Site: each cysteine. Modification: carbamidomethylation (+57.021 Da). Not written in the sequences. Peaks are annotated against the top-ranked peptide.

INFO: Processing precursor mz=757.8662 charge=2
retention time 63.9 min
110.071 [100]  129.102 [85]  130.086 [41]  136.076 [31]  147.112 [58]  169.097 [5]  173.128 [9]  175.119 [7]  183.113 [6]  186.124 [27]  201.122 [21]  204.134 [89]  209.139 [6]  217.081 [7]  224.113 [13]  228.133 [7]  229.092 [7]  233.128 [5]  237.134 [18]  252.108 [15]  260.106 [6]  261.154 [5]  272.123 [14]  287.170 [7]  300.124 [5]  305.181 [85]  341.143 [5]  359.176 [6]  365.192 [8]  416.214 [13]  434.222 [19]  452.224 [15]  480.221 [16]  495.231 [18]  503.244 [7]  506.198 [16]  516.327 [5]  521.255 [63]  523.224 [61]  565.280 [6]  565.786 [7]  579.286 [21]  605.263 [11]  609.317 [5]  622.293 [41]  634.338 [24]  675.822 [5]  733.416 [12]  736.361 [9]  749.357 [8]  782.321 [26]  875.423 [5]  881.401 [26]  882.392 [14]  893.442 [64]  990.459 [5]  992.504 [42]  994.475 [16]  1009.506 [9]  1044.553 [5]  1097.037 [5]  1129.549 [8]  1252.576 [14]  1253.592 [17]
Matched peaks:
  110.071 Imm-H
  204.134 y2
  129.102 y1-H2O
  305.181 y3
  893.442 y8
  521.255 y5
  523.224 b4
  147.112 y1
  992.504 y9
  130.086 y1-NH3
  622.293 b5
  186.124 y2-H2O
  782.321 b6
  634.338 y6
  201.122 internal IS
  434.222 y4
  237.134 internal HV
  495.231 a4
  506.198 b4-NH3
  994.475 b8
  252.108 internal NH
  272.123 b2
  224.113 internal NH-CO
  416.214 y4-H2O
  605.263 b5-NH3
  173.128 internal IS-CO
  749.357 p-NH3 2+
  365.192 internal LNH
  228.133 internal LN
  287.170 y3-H2O
  503.244 y5-H2O
  217.081 internal SE
  565.786 y10 2+ 13C
  565.280 y10 2+
  183.113 internal IS-H2O
  209.139 internal HV-CO
  359.176 internal VCV
  260.106 internal VC
  875.423 y8-H2O
Top candidate: (+43.01)-DLNHVCVISETGK [99%]
PTMs: carbamylation on the N-terminus
Elemental formula: C62H103N19O23S
Theoretical neutral mass: 1513.7195 Da
Precursor mass error: -1.1 ppm
Cleavages seen: 11 of 12
Observed mass: 1513.718 Da
Stretches of unproven order: D1-L2

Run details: The sample is from Homo sapiens. Sample conditions: material: cultured cells; fraction: HILIC fraction 12. The digest was prepared with trypsin. Fragmentation was done with HCD.